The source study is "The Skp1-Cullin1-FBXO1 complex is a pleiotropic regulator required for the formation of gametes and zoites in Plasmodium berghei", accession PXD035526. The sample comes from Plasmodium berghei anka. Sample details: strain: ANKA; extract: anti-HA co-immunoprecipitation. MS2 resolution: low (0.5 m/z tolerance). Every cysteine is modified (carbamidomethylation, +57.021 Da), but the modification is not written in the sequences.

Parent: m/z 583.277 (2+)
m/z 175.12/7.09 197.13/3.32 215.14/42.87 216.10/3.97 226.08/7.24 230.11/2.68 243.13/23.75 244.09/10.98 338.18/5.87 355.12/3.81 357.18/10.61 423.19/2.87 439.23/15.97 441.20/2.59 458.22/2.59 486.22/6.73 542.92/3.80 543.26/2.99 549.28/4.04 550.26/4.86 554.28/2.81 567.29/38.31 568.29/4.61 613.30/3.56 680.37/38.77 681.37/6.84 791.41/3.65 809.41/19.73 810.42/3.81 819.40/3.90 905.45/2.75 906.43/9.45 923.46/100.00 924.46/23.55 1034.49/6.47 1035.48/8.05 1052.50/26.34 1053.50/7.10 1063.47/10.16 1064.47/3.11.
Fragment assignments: y4 (567.29), y5 +L (680.37), y6 +Y(ph) (923.46), y7 +E (1052.50), b2 +IE (243.13), b3 +Y(ph) (486.22), b6 +LFC (906.43), y4-H2O (549.28), y4-NH3 (550.26), y6-H2O (905.45), y7-H2O (1034.49), y7-NH3 (1035.48), a2 (215.14), a3 (458.22), y4 isotope (568.29), y5 isotope (681.37), y6 isotope (924.46), y7 isotope (1053.50)
Peptide: IEY(ph)LFCIK (prob. 99%)
Formula: C52H81N10O16PS; Measured neutral mass: 1164.539 Da